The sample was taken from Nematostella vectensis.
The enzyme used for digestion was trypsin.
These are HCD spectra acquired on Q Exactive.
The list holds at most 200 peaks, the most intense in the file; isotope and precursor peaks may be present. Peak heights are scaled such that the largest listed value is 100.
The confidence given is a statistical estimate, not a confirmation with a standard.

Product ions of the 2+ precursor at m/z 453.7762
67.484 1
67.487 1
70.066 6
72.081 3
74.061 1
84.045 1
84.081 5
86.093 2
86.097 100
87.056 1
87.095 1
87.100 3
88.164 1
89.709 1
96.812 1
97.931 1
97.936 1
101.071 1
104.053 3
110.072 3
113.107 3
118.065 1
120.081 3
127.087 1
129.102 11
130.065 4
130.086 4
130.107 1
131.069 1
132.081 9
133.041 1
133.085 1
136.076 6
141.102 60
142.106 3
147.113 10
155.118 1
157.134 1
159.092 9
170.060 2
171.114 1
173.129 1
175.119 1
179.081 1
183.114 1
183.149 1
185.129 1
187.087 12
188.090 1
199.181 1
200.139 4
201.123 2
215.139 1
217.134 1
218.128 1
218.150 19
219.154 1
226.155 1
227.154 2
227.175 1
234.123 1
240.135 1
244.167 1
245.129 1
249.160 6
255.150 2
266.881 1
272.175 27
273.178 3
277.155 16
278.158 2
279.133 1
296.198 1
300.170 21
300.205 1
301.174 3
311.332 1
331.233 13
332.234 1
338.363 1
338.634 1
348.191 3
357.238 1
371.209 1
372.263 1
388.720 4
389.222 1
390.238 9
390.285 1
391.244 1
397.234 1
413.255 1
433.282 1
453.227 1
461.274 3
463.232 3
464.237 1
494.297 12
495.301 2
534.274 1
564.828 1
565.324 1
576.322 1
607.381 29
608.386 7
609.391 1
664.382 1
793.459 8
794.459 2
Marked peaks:
| m/z | ion |
|---|---|
| 147.113 | y1+ +K |
| 218.150 | y2+ +A |
| 331.233 | y3+ +L |
| 494.297 | y4+ +Y |
| 607.381 | y5+ +L |
| 793.459 | y6+ +W |
| 397.234 | y6++ |
| 300.170 | b2+ +LW |
| 413.255 | b3+ +L |
| 576.322 | b4+ +Y |
| 129.102 | y1-H2O+ |
| 130.086 | y1-NH3+ |
| 200.139 | y2-H2O+ |
| 201.123 | y2-NH3+ |
| 388.720 | y6-NH3++ |
| 272.175 | a2+ |
| 157.134 | internal-LA-CO |
| 185.129 | internal-LA |
| 249.160 | internal-LY-CO |
| 277.155 | internal-LY |
| 348.191 | internal-YLA |
| 390.238 | internal-LYL |
| 461.274 | internal-LYLA |
| 463.232 | internal-WLY |
| 84.081 | imm(K-NH3) |
| 86.097 | imm(L/I) |
| 136.076 | imm(Y) |
| 159.092 | imm(W) |
| 87.100 | imm(L/I) 13C |
| 130.107 | y1-H2O+ 13C |
| 219.154 | y2+ 13C |
| 273.178 | a2+ 13C |
| 278.158 | internal-LY 13C |
| 301.174 | b2+ 13C |
| 332.234 | y3+ 13C |
| 389.222 | y6-NH3++ 13C |
| 391.244 | internal-LYL 13C |
| 464.237 | internal-WLY 13C |
| 495.301 | y4+ 13C |
| 608.386 | y5+ 13C |
| 609.391 | y5+ 13C2 |
| 794.459 | y6+ 13C |
Candidates, best first:
* LWLYLAK: 0.99
Calculated mass: 905.5375 Da
Precursor mass error: +0.4 ppm
Matched intensity: 71%
Bonds covered: 6 of 6
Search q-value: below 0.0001
Source protein: Adenylosuccinate lyase (NEMVEDRAFT_v1g182082, A7RUF4)
Species: Nematostella vectensis
Observed mass: 905.538 Da
Order taken from the database: none